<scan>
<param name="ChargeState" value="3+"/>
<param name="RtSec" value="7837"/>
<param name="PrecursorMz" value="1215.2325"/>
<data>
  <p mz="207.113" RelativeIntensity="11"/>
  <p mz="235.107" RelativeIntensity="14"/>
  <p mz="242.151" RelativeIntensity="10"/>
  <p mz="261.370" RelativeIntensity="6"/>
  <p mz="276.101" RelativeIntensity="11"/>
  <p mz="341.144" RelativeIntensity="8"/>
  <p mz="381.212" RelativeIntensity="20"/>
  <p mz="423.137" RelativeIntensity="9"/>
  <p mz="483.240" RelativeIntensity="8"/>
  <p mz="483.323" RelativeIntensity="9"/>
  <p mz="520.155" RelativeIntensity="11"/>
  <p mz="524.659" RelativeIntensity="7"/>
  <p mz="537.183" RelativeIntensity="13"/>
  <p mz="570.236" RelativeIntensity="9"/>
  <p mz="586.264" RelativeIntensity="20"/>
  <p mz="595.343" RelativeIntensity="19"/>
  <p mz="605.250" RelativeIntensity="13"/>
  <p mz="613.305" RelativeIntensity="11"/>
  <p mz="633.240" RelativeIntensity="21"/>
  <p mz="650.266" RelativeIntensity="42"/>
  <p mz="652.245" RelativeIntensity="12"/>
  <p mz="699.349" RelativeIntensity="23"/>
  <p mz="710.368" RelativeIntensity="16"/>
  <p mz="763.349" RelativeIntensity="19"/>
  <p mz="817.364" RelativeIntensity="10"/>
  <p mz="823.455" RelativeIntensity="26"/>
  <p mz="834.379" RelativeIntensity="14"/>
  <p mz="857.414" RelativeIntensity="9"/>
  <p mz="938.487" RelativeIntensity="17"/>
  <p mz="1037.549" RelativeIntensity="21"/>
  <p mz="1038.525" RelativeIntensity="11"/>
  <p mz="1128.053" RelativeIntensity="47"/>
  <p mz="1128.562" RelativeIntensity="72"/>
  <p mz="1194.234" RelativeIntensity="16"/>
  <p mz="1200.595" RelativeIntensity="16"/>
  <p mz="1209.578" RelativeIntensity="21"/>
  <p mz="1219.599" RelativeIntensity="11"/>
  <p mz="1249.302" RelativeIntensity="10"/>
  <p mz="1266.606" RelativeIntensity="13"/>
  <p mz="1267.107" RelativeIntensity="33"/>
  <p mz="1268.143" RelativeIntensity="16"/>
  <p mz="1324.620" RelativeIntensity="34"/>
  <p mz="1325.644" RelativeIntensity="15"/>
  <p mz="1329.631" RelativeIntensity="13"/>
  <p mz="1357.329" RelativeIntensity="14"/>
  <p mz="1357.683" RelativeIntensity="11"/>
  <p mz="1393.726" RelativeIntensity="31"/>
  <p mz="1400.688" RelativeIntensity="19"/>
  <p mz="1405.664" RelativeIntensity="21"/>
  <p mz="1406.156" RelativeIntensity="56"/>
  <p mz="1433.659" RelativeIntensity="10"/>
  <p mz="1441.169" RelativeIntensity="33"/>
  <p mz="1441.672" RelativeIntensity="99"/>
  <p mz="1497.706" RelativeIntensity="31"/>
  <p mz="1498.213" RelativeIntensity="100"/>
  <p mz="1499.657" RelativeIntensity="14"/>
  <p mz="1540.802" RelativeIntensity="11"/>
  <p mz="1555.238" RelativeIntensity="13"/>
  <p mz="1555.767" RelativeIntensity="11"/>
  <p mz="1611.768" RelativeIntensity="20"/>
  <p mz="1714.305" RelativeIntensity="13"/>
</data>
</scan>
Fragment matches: y3 +YAK 381.212 | y5 +TL 595.343 | y6 +D 710.368 | y7 +L 823.455 | y8 +D 938.487 | y9 +V 1037.549 | y10 +Y 1200.595 | y11 +E 1329.631 | y12 +A 1400.688 | y20++ 1128.053 | y21++ +Y 1209.578 | y22++ +N 1266.606 | y24++ +YD 1405.664 | y25++ +A 1441.169 | y26++ +L 1497.706 | b3 +AM[Oxidation]G 276.101 | b4 +M[Oxidation] 423.137 | b5 +N 537.183 | b6 +I 650.266 | b7 +L 763.349 | b8 +A 834.379 | b5-NH3 520.155 | b6-CH4SO 586.264 | b6-NH3 633.240 | b7-CH4SO 699.349 | b8-NH3 817.364 | int(PNE) 341.144 | y20++ iso1 1128.562 | y22++ iso1 1267.107 | y24++ iso1 1406.156 | y25++ iso1 1441.672 | y26++ iso1 1498.213
Interpretation: AM[Oxidation]GM[Oxidation]NILAYDNYPNESGKEIAEYVDLDTLYAK
Chance of being right: 99%
Matched intensity: 70%
Bond coverage: 18 of 31
Precursor neutral mass: 3642.676 Da

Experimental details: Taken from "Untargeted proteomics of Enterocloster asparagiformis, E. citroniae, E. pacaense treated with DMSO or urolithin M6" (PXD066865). Digested with trypsin. Recorded on Orbitrap Fusion.